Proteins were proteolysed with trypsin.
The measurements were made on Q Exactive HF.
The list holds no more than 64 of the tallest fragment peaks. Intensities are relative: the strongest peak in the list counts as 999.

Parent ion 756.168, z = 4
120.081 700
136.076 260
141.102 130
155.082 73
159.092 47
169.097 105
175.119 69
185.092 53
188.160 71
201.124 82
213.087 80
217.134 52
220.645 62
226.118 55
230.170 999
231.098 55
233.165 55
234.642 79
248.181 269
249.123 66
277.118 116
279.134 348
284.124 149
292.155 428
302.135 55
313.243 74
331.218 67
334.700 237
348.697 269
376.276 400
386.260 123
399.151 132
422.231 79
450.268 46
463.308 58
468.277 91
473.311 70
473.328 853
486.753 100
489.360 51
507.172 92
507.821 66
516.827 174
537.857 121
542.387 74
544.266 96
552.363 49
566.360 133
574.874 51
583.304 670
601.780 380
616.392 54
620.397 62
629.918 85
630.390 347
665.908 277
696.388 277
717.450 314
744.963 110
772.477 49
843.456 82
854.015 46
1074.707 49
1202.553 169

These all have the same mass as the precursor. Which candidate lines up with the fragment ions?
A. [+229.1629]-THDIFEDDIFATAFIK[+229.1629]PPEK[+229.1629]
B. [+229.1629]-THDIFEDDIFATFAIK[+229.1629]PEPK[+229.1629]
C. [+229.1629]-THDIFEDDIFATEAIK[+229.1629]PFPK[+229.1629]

[+229.1629]-THDIFEDDIFATEAIK[+229.1629]PFPK[+229.1629], option C. Matched ions (b and y): 16 for A, 17 for B and 22 for C.

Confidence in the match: high
Assignments: 120.081 is imm F; 213.087 is int TE-H2O; 230.170 is cleaved tag; 231.098 is int TE; 234.642 is b2++; 249.123 is int FE-CO; 277.118 is int FE; 284.124 is int ATE-H2O; 292.155 is b3++; 302.135 is int ATE; 331.218 is b1; 348.697 is b4++; 376.276 is y1; 422.231 is b5++; 450.268 is b2-H2O; 468.277 is b2; 473.328 is y2; 486.753 is b6++; 507.172 is int FEDD; 537.857 is y5++; 542.387 is int AIK[+229.1629]; 544.266 is b7++; 583.304 is b3; 601.780 is b8++; 620.397 is y3; 629.918 is y7++; 696.388 is b4; 717.450 is y4; 744.963 is y9++; 843.456 is b5; 854.015 is y11++; 1074.707 is y5; 1202.553 is b8